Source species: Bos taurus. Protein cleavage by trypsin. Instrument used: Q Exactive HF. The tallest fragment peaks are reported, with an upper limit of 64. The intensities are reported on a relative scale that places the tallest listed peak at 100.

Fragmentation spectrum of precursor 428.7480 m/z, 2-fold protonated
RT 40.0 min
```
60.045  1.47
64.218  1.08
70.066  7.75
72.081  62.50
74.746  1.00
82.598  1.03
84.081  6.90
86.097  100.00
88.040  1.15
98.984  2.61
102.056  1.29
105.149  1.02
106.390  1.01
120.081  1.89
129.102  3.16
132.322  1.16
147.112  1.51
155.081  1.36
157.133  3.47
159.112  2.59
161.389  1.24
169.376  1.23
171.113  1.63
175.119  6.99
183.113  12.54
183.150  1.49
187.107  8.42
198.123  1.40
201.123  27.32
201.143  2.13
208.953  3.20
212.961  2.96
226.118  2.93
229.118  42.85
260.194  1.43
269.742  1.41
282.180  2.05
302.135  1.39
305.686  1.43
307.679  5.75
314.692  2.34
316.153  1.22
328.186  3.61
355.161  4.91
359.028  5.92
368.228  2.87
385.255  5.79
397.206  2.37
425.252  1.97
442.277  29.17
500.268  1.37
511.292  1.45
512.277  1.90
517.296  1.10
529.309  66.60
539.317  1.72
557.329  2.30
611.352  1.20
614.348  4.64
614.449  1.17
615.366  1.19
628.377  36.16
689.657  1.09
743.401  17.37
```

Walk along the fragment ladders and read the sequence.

The precursor m/z of 428.7480 at charge 2+ translates to a neutral mass of 855.481 Da.

Stepping through the y ions from the C-terminus, beginning from water plus a proton (19.018):
y1 175.119: +156.101 = R
y3 385.255: +210.136 = a gap that fits L/I + P (order open)
y4 442.277: +57.022 = G
y5 529.309: +87.032 = S
y6 628.377: +99.068 = V
y7 743.401: +115.024 = D
Last y ion to whole peptide (MH+): 113.09 = L/I

From the N-terminus, the b series, with one proton (1.007) as its origin:
b2 229.118: +228.111 = a gap that fits D + L/I, or E + V, or M + P (order open)
b3 328.186: +99.068 = V

From these steps alone: LDVSG<210.136>R. I and L are not distinguished.

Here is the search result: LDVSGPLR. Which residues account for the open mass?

PL accounts for the 210.136 gap (calc. 210.137).
Total: 855.481 Da calculated, 855.481 Da from the precursor.

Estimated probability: 99%
Ion assignments: 175.12 is y(1), 385.26 is y(3), 442.28 is y(4), 529.31 is y(5), 628.38 is y(6), 314.69 is y(6)++, 743.40 is y(7), 229.12 is b(2), 328.19 is b(3), 368.23 is y(3)-NH3, 425.25 is y(4)-NH3, 512.28 is y(5)-NH3, 611.35 is y(6)-NH3, 305.69 is y(6)-H2O++, 397.21 is b(4)-H2O, 201.12 is a(2), 155.08 is int GP, 159.11 is int VS-CO, 187.11 is int VS, 302.14 is int DVS, 60.05 is immonium S, 70.07 is immonium P, 72.08 is immonium V, 86.10 is immonium L/I, 88.04 is immonium D